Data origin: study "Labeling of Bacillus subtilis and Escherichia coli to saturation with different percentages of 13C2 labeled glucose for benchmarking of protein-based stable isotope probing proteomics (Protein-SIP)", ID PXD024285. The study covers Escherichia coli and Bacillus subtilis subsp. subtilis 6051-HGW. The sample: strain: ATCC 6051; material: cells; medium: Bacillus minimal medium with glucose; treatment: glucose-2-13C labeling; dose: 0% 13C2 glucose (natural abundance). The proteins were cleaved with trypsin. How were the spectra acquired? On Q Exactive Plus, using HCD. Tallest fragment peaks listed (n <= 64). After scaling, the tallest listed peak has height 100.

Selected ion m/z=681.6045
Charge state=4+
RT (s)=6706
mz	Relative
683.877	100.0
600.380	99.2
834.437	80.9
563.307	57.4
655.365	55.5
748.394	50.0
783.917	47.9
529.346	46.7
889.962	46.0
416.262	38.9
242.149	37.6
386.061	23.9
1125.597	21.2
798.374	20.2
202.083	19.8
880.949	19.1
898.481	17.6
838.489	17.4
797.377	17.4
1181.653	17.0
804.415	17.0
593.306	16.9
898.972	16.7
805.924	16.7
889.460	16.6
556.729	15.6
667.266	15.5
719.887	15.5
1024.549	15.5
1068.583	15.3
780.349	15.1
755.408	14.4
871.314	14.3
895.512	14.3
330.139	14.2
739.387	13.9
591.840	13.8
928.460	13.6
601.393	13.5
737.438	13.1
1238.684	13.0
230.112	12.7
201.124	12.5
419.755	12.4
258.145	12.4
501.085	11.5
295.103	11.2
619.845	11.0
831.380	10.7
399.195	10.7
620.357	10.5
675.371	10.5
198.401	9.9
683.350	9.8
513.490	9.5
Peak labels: IS internal 201.124, b2 202.083, QT internal 230.112, IQ internal 242.149, GIS internal 258.145, b3 330.139, y3 416.262, y4 529.346, y9(2+) 563.307, y5 600.380, y10(2+) 619.845, y11(2+) 655.365, y12-NH3(2+) 675.371, y12(2+) 683.877, y13-H2O(2+) 739.387, y13(2+) 748.394, y14(2+) 783.917, b8-H2O 797.377, b8-NH3 798.374, y15(2+) 834.437, y16-H2O(2+) 889.460, y16-NH3(2+) 889.962, y7 895.512, y16(2+) 898.481, b9 928.460, y8 1024.549, y9 1125.597, y10 1238.684
Candidate peptides:
  NSQDGISLIQTAEGALTETH(+57.02)AILQR, probability 50%
  NSQDGISLIQTAEGALTE(+57.02)THAILQR, probability 35%
These differ only in where the modification sits.
Protein: Flagellin (hag, P02968)
Residues: 65-89